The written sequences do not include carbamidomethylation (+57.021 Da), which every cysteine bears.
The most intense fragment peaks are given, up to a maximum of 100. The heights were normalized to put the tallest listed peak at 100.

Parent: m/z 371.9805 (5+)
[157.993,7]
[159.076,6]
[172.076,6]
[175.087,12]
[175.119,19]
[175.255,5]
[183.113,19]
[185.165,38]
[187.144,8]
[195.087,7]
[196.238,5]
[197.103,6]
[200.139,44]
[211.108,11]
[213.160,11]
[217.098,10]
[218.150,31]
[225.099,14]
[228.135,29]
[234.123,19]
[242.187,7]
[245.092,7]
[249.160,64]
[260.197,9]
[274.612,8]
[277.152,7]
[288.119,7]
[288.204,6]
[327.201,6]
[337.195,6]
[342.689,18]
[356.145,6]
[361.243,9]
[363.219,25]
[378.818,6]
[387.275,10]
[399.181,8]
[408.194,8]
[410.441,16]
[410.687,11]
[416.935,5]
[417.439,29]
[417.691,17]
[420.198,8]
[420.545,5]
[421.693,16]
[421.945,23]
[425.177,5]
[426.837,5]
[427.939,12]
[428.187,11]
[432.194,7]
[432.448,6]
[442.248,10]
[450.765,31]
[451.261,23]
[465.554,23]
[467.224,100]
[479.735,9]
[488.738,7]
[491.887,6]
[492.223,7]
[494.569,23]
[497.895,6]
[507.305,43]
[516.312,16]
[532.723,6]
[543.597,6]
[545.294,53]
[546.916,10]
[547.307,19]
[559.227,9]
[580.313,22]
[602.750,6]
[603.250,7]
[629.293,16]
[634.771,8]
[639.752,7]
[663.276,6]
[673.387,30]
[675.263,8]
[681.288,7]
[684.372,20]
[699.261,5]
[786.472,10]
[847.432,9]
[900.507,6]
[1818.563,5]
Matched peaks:
| m/z | ion |
|---|---|
| 200.139 | a2 |
| 211.108 | b2-NH3 |
| 228.135 | b2 |
| 242.187 | y2-H2O |
| 260.197 | y2 |
| 288.119 | GET internal |
| 342.689 | y6²⁺ |
| 361.243 | y3 |
| 425.177 | HGET internal |
| 432.194 | b8-NH3²⁺ |
| 465.554 | y12³⁺ |
| 479.735 | y8-H2O²⁺ |
| 488.738 | y8²⁺ |
| 494.569 | y13³⁺ |
| 543.597 | y14³⁺ |
| 547.307 | y5 |
| 629.293 | y11²⁺ |
| 684.372 | y6 |
| 847.432 | y7 |
Leading candidate: LNFSHGSHEYHGETIK - secure
Formula: C82H118N24O26
Monoisotopic mass: 1854.8649 Da
Precursor mass error: +0.6 ppm
Explained intensity: 22%
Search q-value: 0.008
Species: Ramazzottius varieornatus
Order taken from the database: L1-N2, G6-H8, G12-E13, I15-K16
Probably mixed in: VLNIKPTEAK, charge 3, m/z 371.56; its peaks: b2 213.160, y2 218.150, b3 327.201, y5 545.294, y6 673.387, y7 786.472

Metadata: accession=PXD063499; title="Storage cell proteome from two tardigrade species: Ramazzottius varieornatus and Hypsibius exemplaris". Organisms in this study: Ramazzottius varieornatus and Hypsibius exemplaris. Two tardigrade species with different desiccation tolerance were compared by proteomics of their isolated storage cells, aiming to identify protein differences that could explain the tolerance disparity. Storage cells were isolated from starved adult animals of each species. Conditions of this sample: material: storage cells; treatment: starved 48 h. Peptides were produced with trypsin as the protease. Run on Orbitrap Exploris 480, fragmented with HCD.